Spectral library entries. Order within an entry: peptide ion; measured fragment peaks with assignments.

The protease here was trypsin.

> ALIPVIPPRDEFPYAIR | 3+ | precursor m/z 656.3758
-----
moz:835.455 rel_int:1.000 label:y14^2
moz:680.853 rel_int:0.532 label:y11^2
moz:197.128 rel_int:0.401 label:internal PV
moz:737.395 rel_int:0.368 label:y12^2
moz:185.128 rel_int:0.345 label:b2
moz:169.133 rel_int:0.285 label:internal PV-CO
moz:120.081 rel_int:0.272 label:immonium F
moz:157.133 rel_int:0.245 label:a2
moz:175.119 rel_int:0.197 label:y1
moz:786.928 rel_int:0.174 label:y13^2
moz:136.075 rel_int:0.134 label:immonium Y
moz:672.340 rel_int:0.104 label:y11-NH3^2
moz:129.102 rel_int:0.103
moz:884.940 rel_int:0.092
moz:310.211 rel_int:0.075 label:internal IPV
moz:143.118 rel_int:0.060
moz:147.112 rel_int:0.056
moz:171.149 rel_int:0.055
moz:199.180 rel_int:0.053
moz:1343.668 rel_int:0.052 label:y11-NH3
moz:185.164 rel_int:0.051
moz:201.123 rel_int:0.050
moz:187.143 rel_int:0.048
moz:171.112 rel_int:0.046
moz:159.091 rel_int:0.044
moz:215.139 rel_int:0.041
moz:895.466 rel_int:0.040 label:y7
moz:183.149 rel_int:0.040 label:internal IP-CO
moz:298.212 rel_int:0.040 label:b3
moz:557.306 rel_int:0.038 label:y14^3
moz:632.327 rel_int:0.037 label:y10^2
moz:891.995 rel_int:0.037 label:y15^2
moz:211.143 rel_int:0.036 label:internal IP
moz:884.438 rel_int:0.036
moz:811.403 rel_int:0.036
moz:766.423 rel_int:0.034 label:y6
moz:619.354 rel_int:0.034 label:y5
moz:173.128 rel_int:0.033
moz:187.107 rel_int:0.032
moz:233.164 rel_int:0.032
-----
Conf.: firm

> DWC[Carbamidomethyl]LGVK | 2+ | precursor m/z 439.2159
-----
moz:576.315 rel_int:1.000 label:y5
moz:274.118 rel_int:0.911 label:a2
moz:331.142 rel_int:0.379 label:internal C[Carbamidomethyl]LG
moz:143.045 rel_int:0.324
moz:303.201 rel_int:0.319 label:y3
moz:147.112 rel_int:0.281 label:y1
moz:132.080 rel_int:0.263
moz:416.285 rel_int:0.216 label:y4
moz:129.102 rel_int:0.194 label:y1-H2O
moz:187.086 rel_int:0.187
moz:284.102 rel_int:0.161 label:b2-H2O
moz:130.086 rel_int:0.159 label:y1-NH3
moz:402.215 rel_int:0.135
moz:130.065 rel_int:0.133
moz:302.112 rel_int:0.128 label:b2
moz:120.081 rel_int:0.126
moz:159.091 rel_int:0.115 label:immonium W
moz:246.126 rel_int:0.109
moz:256.107 rel_int:0.106
moz:157.133 rel_int:0.103
moz:133.043 rel_int:0.103 label:immonium C(cam)
moz:170.059 rel_int:0.096
moz:373.187 rel_int:0.094 label:y6-NH3^2
moz:430.210 rel_int:0.087 label:prec-H2O^2
moz:246.180 rel_int:0.077 label:y2
moz:175.118 rel_int:0.071
moz:559.288 rel_int:0.068 label:y5-NH3
moz:692.370 rel_int:0.059
moz:158.083 rel_int:0.055
moz:239.081 rel_int:0.055
moz:169.075 rel_int:0.047
moz:185.128 rel_int:0.045
moz:421.695 rel_int:0.042
moz:183.149 rel_int:0.042
moz:462.142 rel_int:0.038 label:b3
moz:450.241 rel_int:0.038
moz:233.164 rel_int:0.036
moz:563.327 rel_int:0.035
moz:257.091 rel_int:0.035
moz:772.378 rel_int:0.033
-----
Conf.: firm

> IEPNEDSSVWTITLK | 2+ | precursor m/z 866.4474
-----
moz:212.102 rel_int:1.000 label:internal PN
moz:745.378 rel_int:0.907 label:y13^2
moz:129.102 rel_int:0.828 label:y1-H2O
moz:761.454 rel_int:0.766 label:y6
moz:136.075 rel_int:0.763
moz:215.138 rel_int:0.750 label:a2
moz:175.118 rel_int:0.708
moz:120.081 rel_int:0.704
moz:1149.613 rel_int:0.640 label:y10
moz:147.112 rel_int:0.591 label:y1
moz:361.243 rel_int:0.565 label:y3
moz:341.144 rel_int:0.516 label:internal EPN
moz:1034.584 rel_int:0.499 label:y9
moz:1278.650 rel_int:0.482 label:y11
moz:575.373 rel_int:0.444 label:y5
moz:1392.701 rel_int:0.422 label:y12
moz:243.133 rel_int:0.419 label:b2
moz:456.171 rel_int:0.415 label:internal PNED
moz:130.086 rel_int:0.317 label:y1-NH3
moz:947.555 rel_int:0.299 label:y8
moz:260.196 rel_int:0.275 label:y2
moz:201.123 rel_int:0.272
moz:143.117 rel_int:0.255
moz:185.128 rel_int:0.247
moz:171.112 rel_int:0.230
moz:474.328 rel_int:0.230 label:y4
moz:110.071 rel_int:0.226
moz:184.107 rel_int:0.224 label:internal PN-CO
moz:159.091 rel_int:0.223 label:immonium W
moz:173.128 rel_int:0.219
moz:197.128 rel_int:0.219
moz:115.086 rel_int:0.213
moz:1489.757 rel_int:0.210 label:y13
moz:167.081 rel_int:0.207
moz:187.144 rel_int:0.203
moz:185.164 rel_int:0.199
moz:219.490 rel_int:0.194
moz:229.117 rel_int:0.189
moz:169.133 rel_int:0.187
moz:737.367 rel_int:0.186
-----
Conf.: firm

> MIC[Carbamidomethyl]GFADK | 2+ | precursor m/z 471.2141
-----
moz:217.136 rel_int:1.000 label:a2
moz:255.144 rel_int:0.680
moz:697.295 rel_int:0.630 label:y6
moz:172.115 rel_int:0.416
moz:175.118 rel_int:0.337
moz:129.102 rel_int:0.319 label:y1-H2O
moz:104.053 rel_int:0.292 label:immonium M
moz:365.126 rel_int:0.279 label:internal C[Carbamidomethyl]GF
moz:120.081 rel_int:0.235 label:immonium F
moz:537.265 rel_int:0.229 label:y5
moz:143.117 rel_int:0.210
moz:136.075 rel_int:0.196
moz:147.112 rel_int:0.186 label:y1
moz:272.171 rel_int:0.169
moz:810.380 rel_int:0.169 label:y7
moz:333.175 rel_int:0.166 label:y3
moz:185.164 rel_int:0.165
moz:284.196 rel_int:0.160
moz:110.071 rel_int:0.134
moz:130.086 rel_int:0.125 label:y1-NH3
moz:262.139 rel_int:0.123 label:y2
moz:171.112 rel_int:0.118
moz:199.180 rel_int:0.117
moz:133.043 rel_int:0.100 label:immonium C(cam)
moz:173.128 rel_int:0.087
moz:183.148 rel_int:0.087
moz:730.418 rel_int:0.086
moz:201.123 rel_int:0.086
moz:227.174 rel_int:0.085
moz:213.159 rel_int:0.085
moz:157.133 rel_int:0.084
moz:218.059 rel_int:0.082 label:internal C[Carbamidomethyl]G
moz:187.143 rel_int:0.081
moz:531.322 rel_int:0.078
moz:245.132 rel_int:0.073 label:b2
moz:680.269 rel_int:0.072 label:y6-NH3
moz:551.191 rel_int:0.072
moz:244.165 rel_int:0.071
moz:480.243 rel_int:0.067 label:y4
moz:436.162 rel_int:0.067 label:internal C[Carbamidomethyl]GFA
-----
Conf.: firm

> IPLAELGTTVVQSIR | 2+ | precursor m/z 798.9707
-----
moz:758.403 rel_int:1.000
moz:960.543 rel_int:0.997 label:y9
moz:757.899 rel_int:0.732
moz:757.398 rel_int:0.688
moz:211.143 rel_int:0.671 label:b2
moz:183.148 rel_int:0.508 label:a2
moz:120.081 rel_int:0.507
moz:1073.628 rel_int:0.500 label:y10
moz:1273.706 rel_int:0.481 label:y12
moz:175.118 rel_int:0.431 label:y1
moz:136.075 rel_int:0.406
moz:411.222 rel_int:0.361 label:internal PLAE
moz:1202.669 rel_int:0.349 label:y11
moz:282.180 rel_int:0.343 label:internal PLA
moz:524.306 rel_int:0.323 label:b5
moz:129.102 rel_int:0.271
moz:1386.793 rel_int:0.244 label:y13
moz:903.523 rel_int:0.217 label:y8
moz:802.477 rel_int:0.188 label:y7
moz:243.133 rel_int:0.177 label:internal EL
moz:201.123 rel_int:0.171 label:internal TV
moz:185.128 rel_int:0.156 label:internal LA
moz:143.117 rel_int:0.154 label:internal LG-CO
moz:602.359 rel_int:0.154 label:y5
moz:215.138 rel_int:0.136 label:internal EL-CO
moz:496.311 rel_int:0.136 label:a5
moz:324.226 rel_int:0.136 label:b3
moz:227.175 rel_int:0.135
moz:228.133 rel_int:0.132 label:internal VQ
moz:395.263 rel_int:0.129 label:b4
moz:147.112 rel_int:0.128
moz:171.112 rel_int:0.126 label:internal LG
moz:199.180 rel_int:0.125
moz:300.154 rel_int:0.123 label:internal ELG
moz:197.128 rel_int:0.119
moz:742.428 rel_int:0.118 label:y14^2
moz:314.169 rel_int:0.118 label:internal LAE
moz:159.091 rel_int:0.116
moz:219.433 rel_int:0.112
moz:173.128 rel_int:0.109 label:internal TV-CO
-----
Conf.: firm